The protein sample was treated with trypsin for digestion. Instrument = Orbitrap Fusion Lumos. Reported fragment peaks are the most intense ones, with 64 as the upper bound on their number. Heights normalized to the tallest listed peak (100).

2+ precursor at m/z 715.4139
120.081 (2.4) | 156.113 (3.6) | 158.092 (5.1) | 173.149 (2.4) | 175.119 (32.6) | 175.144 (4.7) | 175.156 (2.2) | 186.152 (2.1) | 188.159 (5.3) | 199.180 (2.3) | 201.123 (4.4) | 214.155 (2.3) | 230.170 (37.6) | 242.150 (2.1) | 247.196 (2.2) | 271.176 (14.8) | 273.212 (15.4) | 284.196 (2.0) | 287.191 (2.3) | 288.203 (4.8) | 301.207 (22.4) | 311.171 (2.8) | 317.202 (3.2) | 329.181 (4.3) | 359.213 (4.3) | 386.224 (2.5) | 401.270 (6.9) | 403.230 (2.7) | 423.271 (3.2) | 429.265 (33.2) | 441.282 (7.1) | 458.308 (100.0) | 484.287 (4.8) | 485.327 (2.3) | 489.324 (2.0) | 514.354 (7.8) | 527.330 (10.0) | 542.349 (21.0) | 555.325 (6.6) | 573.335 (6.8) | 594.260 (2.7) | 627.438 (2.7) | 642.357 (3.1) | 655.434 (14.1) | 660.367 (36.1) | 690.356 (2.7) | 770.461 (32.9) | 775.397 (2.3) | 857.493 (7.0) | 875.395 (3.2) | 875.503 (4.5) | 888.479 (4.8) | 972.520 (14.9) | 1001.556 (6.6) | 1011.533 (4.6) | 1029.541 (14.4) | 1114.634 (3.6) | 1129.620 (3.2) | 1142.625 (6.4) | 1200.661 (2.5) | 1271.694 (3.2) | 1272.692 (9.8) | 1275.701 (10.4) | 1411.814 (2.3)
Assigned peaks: 175.119 = y1, 288.203 = y2, 458.308 = y4, 573.335 = y5, 660.367 = y6, 775.397 = y7, 888.479 = y8, 1001.556 = y9, 1129.620 = y10, 301.207 = b1, 429.265 = b2, 542.349 = b3, 655.434 = b4, 770.461 = b5, 857.493 = b6, 972.520 = b7, 1029.541 = b8, 1142.625 = b9, 158.092 = y1-NH3, 271.176 = y2-NH3, 441.282 = y4-NH3, 555.325 = y5-H2O, 642.357 = y6-H2O, 1011.533 = b8-H2O, 273.212 = a1, 401.270 = a2, 514.354 = a3, 627.438 = a4, 1114.634 = a9, 214.155 = internal QL-CO, 242.150 = internal QL, 284.196 = internal GLL, 230.170 = whole tag
Top candidate: [+229.1629]-AQLLDSDGLLR
Confidence: 0.99
Molecular formula: C59[13C]4H109N16[15N]O20
Theoretical neutral mass: 1428.8139 Da
Explained intensity: 81%
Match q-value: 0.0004
Observed mass: 1428.813 Da
Order not fixed by the main ion series: none